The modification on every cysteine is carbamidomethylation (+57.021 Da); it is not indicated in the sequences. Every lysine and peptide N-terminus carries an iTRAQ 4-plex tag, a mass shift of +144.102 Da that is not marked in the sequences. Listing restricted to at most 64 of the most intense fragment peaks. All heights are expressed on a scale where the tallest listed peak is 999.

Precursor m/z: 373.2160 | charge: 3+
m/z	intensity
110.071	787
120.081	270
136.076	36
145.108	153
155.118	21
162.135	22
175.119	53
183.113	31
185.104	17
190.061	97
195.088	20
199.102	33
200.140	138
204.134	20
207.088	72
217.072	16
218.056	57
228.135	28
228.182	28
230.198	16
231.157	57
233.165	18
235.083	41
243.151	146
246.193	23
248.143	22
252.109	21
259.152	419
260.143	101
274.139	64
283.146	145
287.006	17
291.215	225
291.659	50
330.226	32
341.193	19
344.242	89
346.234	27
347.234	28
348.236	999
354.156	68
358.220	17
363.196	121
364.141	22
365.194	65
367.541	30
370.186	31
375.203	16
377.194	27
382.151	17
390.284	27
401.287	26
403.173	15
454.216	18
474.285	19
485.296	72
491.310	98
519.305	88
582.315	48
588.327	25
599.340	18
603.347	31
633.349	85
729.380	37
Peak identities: Imm-H 110.071, Imm-F 120.081, tag ion 145.108, int. HG 195.088, a1+ 231.157, y3++ 243.151, int. NH 252.109, b1+ 259.152, y1+ 291.215, y4-NH3++ 291.659, y2-H2O+ 330.226, a2+ 344.242, y2+ 348.236, y5-NH3++ 365.194, prec-NH3+++ 367.541, int. LFN 375.203, b5-NH3++ 377.194, y3+ 485.296, a3+ 491.310, b3+ 519.305, y4-NH3+ 582.315, y4+ 599.340, b4+ 633.349, y5-NH3+ 729.380
Best match: NLFNHGK (99%)
PTMs: only the fixed ones | Formula: C45[13C]6H80N14[15N]2O12 | Calculated monoisotopic mass: 1116.6284 Da | Precursor error: -2.0 ppm | Share of listed intensity explained: 70% | Cleavages seen: 5 of 6 | Order not fixed by the main ion series: L2-F3

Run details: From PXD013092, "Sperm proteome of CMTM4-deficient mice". The sample originates from Mus musculus. Sample details: material: sperm; itraq mix: Cmtm4 knockout and wild type. Proteins were subjected to digestion with trypsin. Analysis was carried out on Q Exactive.